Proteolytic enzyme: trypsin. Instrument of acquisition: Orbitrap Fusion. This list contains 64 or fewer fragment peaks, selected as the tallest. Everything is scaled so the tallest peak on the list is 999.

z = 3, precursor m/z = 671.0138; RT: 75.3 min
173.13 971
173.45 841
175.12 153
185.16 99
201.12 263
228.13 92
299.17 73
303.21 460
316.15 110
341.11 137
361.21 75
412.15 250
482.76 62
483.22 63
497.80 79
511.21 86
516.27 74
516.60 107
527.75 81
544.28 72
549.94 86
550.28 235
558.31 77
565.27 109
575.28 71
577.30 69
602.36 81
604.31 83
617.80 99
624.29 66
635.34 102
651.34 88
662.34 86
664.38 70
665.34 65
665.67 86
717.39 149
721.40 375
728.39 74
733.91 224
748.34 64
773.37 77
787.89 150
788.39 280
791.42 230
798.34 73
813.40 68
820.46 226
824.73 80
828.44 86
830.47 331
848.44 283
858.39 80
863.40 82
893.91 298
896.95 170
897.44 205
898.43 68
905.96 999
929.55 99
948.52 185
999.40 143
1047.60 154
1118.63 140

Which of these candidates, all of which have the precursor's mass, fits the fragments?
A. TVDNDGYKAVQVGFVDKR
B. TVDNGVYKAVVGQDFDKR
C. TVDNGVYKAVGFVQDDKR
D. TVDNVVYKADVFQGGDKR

TVDNDGYKAVQVGFVDKR, labeled A. The matched b and y ions number 15 for A, 7 for B, 7 for C and 7 for D.

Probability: 99%
Labelled peaks:
  173.13 a2
  175.12 y1
  201.12 b2
  228.13 internal-VQ
  299.17 internal-AVQ
  303.21 y2
  316.15 b3
  361.21 y6++
  604.31 y16+++
  664.38 y5
  665.34 precursor-NH3+++
  721.40 y6
  733.91 y13++
  788.39 b15-H2O++
  791.42 y14++
  820.46 y7
  848.44 y15++
  896.95 y16-H2O++
  897.44 y16-NH3++
  905.96 y16++
  948.52 y8
  1047.60 y9
  1118.63 y10